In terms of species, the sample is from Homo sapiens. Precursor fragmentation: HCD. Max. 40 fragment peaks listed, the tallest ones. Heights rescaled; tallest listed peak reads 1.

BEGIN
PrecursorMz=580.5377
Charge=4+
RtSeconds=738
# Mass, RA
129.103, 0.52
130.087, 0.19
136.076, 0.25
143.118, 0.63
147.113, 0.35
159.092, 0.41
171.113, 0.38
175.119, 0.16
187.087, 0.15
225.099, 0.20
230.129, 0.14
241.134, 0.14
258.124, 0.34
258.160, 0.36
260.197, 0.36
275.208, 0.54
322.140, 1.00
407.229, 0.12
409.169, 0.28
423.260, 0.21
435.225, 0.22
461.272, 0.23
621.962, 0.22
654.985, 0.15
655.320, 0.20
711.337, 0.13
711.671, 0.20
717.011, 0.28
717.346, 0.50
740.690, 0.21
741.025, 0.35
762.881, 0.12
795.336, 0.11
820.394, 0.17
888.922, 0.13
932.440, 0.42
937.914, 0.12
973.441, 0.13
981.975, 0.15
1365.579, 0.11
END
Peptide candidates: {"VAWVSHDSTVC[Carbamidomethyl]LADADKKM[Oxidation]AV": "probable"}
Mods: carbamidomethylation on C11 and oxidation on M19
Molecular formula: C99H159N27O33S2
Monoisotopic mass: 2318.1035 Da
Share of listed intensity explained: 40%
Backbone bonds with an ion: 7 of 20
Measured neutral mass: 2318.122 Da
Assignments:
762.88	y14++
820.39	y15++
888.92	y16++
932.44	y17++
621.96	y17+++
981.98	y18++
654.99	y18+++
717.01	y19+++
740.69	y20+++
171.11	b2
143.12	a2
159.09	Imm-W
655.32	y18+++ M+1
717.35	y19+++ M+1
741.03	y20+++ M+1